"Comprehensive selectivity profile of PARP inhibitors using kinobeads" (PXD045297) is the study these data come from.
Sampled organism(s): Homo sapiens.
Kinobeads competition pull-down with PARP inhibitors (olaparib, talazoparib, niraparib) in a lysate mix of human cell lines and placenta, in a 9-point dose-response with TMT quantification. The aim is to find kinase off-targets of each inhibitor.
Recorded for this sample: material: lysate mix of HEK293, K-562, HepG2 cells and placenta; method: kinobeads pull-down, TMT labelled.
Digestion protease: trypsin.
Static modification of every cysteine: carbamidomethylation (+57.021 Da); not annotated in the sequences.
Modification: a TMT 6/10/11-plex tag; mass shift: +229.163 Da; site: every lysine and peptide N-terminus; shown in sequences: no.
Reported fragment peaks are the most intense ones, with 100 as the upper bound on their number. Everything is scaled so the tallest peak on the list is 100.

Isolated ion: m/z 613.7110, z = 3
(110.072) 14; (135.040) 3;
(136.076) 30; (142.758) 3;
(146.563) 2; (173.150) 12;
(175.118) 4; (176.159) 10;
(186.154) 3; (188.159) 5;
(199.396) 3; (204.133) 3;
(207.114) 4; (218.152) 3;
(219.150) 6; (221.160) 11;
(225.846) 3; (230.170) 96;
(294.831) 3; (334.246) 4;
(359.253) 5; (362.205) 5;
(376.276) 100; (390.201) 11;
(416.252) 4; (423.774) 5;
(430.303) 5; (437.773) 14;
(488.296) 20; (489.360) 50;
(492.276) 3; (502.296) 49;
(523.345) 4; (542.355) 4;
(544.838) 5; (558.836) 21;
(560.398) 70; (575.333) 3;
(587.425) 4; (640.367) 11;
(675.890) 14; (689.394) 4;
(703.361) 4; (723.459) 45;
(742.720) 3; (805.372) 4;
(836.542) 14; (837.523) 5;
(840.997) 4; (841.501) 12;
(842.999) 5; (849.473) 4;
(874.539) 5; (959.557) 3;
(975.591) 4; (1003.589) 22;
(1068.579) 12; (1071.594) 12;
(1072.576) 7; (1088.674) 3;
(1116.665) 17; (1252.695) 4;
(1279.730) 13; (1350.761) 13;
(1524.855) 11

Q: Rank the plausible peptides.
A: KGTEELYAIK [firm]

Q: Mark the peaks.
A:
136.076  immonium Y
230.170  cleaved tag
359.253  y1-NH3
376.276  y1
437.773  b4²⁺
489.360  y2
502.296  b5²⁺
558.836  b6²⁺
560.398  y3
587.425  b1
640.367  b7²⁺
675.890  b8²⁺
723.459  y4
836.542  y5
874.539  b4
975.591  a5
1003.589  b5
1088.674  a6
1116.665  b6
1252.695  y9
1279.730  b7
1350.761  b8